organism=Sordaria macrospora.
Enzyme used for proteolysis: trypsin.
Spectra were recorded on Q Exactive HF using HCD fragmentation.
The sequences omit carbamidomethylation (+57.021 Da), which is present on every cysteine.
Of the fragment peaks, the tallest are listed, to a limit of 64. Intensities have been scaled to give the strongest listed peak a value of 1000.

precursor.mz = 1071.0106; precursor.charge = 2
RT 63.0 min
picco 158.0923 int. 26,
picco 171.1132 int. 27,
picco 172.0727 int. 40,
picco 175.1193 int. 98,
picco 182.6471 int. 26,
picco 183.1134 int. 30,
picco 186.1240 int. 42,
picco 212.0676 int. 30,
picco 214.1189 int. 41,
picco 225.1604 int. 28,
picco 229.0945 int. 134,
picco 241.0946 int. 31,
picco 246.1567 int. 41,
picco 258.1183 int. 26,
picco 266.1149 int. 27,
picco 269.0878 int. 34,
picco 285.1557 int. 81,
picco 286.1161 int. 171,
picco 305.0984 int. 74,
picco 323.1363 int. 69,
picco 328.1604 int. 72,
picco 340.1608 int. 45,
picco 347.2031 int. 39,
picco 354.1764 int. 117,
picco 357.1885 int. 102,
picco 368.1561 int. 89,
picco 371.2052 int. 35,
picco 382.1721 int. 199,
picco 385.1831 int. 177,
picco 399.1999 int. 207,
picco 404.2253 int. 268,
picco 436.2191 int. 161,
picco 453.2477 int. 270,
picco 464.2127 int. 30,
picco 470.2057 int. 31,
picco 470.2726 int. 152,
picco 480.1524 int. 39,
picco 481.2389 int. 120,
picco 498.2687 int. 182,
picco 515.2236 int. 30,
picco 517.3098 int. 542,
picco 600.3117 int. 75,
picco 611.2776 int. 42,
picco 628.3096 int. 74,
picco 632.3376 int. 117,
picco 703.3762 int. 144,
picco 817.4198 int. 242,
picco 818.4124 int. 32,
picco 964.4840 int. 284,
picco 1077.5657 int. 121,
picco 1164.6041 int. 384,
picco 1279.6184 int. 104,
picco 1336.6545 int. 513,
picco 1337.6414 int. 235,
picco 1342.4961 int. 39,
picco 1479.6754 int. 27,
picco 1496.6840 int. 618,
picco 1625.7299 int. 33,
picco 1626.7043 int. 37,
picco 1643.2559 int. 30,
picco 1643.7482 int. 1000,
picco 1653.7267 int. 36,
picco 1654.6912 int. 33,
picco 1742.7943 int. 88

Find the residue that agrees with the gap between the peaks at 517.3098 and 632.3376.
The separation is 115.0278, consistent with aspartate (D) at residue mass 115.0269.

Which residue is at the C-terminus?
Arginine, i.e. R.

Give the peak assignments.
y(1) (175.1193) | y(2) (246.1567) | y(3) (347.2031) | y(4) (404.2253) | y(5) (517.3098) | y(6) (632.3376) | y(7) (703.3762) | y(8) (817.4198) | y(9) (964.4840) | y(10) (1077.5657) | y(11) (1164.6041) | y(12) (1279.6184) | y(13) (1336.6545) | y(14) (1496.6840) | y(15) (1643.7482) | b(2) (171.1132) | b(3) (285.1557) | b(4) (399.1999) | b(5) (498.2687) | y(1)-NH3 (158.0923) | y(15)-H2O (1625.7299) | b(4)-NH3 (382.1721) | b(5)-NH3 (481.2389) | b(6)-NH3 (628.3096) | a(4) (371.2052) | a(5) (470.2726) | GN internal (172.0727) | NV-CO internal (186.1240) | NV internal (214.1189) | NN internal (229.0945) | GNN internal (286.1161) | NNV internal (328.1604) | GNNV internal (385.1831) | FCGD internal (480.1524)

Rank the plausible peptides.
IGNNVFCGDSLFNADIGTAR (99%)

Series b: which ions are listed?
b2, b3, b4 and b5.

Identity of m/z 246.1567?
The signal at m/z 246.1567 is annotated y(2): the last 2 residues (AR), charge 1+.

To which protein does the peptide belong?
Metallo-beta-lactamase domain-containing protein (SMACR_07748, A0A8S8ZKY6), residues 237 to 256.

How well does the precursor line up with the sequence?
Since the calculated m/z is 1071.0077, the error works out to +2.8 ppm.